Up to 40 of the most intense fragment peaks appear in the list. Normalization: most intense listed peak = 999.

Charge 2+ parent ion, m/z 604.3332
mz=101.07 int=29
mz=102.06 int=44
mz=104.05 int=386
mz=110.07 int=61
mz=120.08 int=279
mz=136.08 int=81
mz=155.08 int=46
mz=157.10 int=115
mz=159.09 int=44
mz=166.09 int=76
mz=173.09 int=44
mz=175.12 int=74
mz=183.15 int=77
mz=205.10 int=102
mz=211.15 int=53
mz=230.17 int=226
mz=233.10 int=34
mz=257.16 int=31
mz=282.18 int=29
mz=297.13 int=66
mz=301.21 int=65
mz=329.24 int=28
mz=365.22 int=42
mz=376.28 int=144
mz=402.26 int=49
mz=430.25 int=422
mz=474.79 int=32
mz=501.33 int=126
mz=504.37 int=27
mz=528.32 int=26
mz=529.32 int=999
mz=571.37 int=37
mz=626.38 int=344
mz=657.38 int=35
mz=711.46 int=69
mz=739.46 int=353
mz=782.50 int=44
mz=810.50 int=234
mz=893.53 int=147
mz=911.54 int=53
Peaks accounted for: 166.09 -> y1, 297.13 -> y2, 301.21 -> b1, 430.25 -> b2, 529.32 -> b3, 626.38 -> b4, 739.46 -> b5, 810.50 -> b6, 911.54 -> b7, 893.53 -> b7-H2O, 402.26 -> a2, 501.33 -> a3, 711.46 -> a5, 782.50 -> a6, 155.08 -> internal AT-H2O, 173.09 -> internal AT, 183.15 -> internal PL-CO, 205.10 -> internal TM-CO, 211.15 -> internal PL, 233.10 -> internal TM, 282.18 -> internal PLA, 102.06 -> imm(E), 104.05 -> imm(M), 120.08 -> imm(F), 230.17 -> cleaved tag
Proposed sequence: [+229.1629]-AEVPLATMF
Certainty: high
Modified residues: a TMT 6/10/11-plex tag on the N-terminus
Chemical formula: C53[13C]4H91N10[15N]O15S
Mass error: -0.2 ppm
Bond coverage: 8 of 8
Source protein: Elongation factor G (fusA, A0A1K0ISR6)
Residues: 653-661
Measured neutral mass: 1206.652 Da
Peptide ends: one end was not made by the enzyme

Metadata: The sample derives from Cupriavidus necator H16. Sample conditions: strain: H16; material: cells. Digestion protease: trypsin. The experiment used Q Exactive as its mass spectrometer. The software merged each recognised isotope cluster into one peak at charge 1.